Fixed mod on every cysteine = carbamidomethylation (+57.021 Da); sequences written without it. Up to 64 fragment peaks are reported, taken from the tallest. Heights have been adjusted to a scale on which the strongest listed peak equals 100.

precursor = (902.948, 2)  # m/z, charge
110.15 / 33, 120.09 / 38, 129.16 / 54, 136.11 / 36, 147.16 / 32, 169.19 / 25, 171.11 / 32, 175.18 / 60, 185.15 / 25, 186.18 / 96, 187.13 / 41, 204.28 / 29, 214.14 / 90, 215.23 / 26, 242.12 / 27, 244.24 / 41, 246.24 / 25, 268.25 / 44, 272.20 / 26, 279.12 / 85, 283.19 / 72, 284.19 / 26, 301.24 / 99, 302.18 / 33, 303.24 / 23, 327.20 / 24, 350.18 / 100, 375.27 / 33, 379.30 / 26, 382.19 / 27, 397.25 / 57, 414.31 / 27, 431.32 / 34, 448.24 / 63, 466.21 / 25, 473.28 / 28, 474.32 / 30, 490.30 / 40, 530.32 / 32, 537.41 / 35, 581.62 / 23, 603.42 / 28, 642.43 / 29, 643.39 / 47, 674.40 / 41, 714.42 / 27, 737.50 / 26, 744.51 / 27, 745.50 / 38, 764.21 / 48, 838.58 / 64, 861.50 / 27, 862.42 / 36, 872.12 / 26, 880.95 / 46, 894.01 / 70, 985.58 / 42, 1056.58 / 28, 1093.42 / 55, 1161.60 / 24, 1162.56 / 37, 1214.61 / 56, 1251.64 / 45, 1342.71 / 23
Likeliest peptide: YDALQGTAFTTYAVQR (99%)
Explained intensity: 26%
Bonds covered: 11 of 15
Neutral mass: 1803.881 Da
Order not shown by the fragments: Y1-D2, G6-T7, T11-Y12, A13-V14
Peak assignments:
  175.18 y1
  303.24 y2
  473.28 y4
  737.50 y6
  838.58 y7
  985.58 y8
  1056.58 y9
  1214.61 y11
  1342.71 y12
  764.21 y14²⁺
  279.12 b2
  350.18 b3
  894.01 precursor-H2O²⁺
  120.09 F immonium

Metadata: The biological source of the sample is Salmonella phage SPN3US. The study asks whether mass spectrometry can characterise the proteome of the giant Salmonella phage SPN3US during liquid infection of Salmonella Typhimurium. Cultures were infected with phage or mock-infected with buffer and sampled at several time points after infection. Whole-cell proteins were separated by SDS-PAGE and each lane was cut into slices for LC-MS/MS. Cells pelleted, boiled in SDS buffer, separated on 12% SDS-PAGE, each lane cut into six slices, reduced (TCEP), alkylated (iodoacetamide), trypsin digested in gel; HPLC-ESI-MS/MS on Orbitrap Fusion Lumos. Experimental condition: material: cells; medium: M9CA medium with glucose. The peptides come from proteins digested with trypsin. Instrument: Orbitrap Fusion Lumos. MS2 resolution: low (0.5 m/z tolerance).